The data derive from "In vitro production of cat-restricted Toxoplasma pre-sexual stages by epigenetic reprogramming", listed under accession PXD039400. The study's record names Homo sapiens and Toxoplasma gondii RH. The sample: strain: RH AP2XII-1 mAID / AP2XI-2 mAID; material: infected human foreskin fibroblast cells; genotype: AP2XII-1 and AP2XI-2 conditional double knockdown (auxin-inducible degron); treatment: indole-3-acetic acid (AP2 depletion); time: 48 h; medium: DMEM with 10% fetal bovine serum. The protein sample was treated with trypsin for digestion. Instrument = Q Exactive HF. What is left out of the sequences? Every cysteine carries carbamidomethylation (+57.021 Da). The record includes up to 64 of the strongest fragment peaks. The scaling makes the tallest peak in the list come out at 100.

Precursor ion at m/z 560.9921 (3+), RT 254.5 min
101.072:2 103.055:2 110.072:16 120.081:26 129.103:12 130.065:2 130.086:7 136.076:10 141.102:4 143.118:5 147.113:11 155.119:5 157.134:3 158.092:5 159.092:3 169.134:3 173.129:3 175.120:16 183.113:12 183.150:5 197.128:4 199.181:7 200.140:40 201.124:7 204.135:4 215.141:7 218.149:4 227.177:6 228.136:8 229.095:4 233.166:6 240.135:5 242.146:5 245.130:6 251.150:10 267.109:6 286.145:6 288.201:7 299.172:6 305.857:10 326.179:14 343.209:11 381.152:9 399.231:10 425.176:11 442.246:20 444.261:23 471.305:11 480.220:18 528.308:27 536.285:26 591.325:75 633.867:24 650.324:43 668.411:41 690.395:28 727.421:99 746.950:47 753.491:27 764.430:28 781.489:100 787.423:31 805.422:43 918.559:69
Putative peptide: NLADVLHHILLSHAK
Posterior probability: 0.99
PTMs: none
Elemental formula: C76H125N23O20
Calculated monoisotopic mass: 1679.9471 Da
Precursor mass error: +4.4 ppm
Explained intensity: 41%
Bond coverage: 9 of 14
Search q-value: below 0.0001
Ion assignments: Imm-H 110.07, y1-H2O 129.10, y1-NH3 130.09, y1 147.11, a2 200.14, y2-NH3 201.12, y2 218.15, b2 228.14, b3 299.17, y4 442.25, y9^2+ 528.31, y6 668.41, y13^2+ 727.42, y7 781.49, y8 918.56